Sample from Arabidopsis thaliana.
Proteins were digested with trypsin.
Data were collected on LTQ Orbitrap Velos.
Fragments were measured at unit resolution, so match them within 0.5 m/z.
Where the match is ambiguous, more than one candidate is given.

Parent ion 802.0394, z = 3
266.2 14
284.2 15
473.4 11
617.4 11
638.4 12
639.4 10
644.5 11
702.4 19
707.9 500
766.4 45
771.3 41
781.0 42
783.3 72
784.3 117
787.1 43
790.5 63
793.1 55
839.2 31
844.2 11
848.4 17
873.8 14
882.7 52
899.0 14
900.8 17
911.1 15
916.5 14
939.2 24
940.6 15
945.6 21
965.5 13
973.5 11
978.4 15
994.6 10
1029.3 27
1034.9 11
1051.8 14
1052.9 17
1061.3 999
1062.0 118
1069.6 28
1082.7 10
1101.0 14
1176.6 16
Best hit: (ac)-LQPM(ox)ISGDGQGTTDGEVDKNQR - 0.35
Fragment ions: 945.6 (y8), 839.2 (y16²⁺), 939.2 (y18²⁺ +IS), 1061.3 (y20²⁺ +PM(ox)), 707.9 (y20³⁺)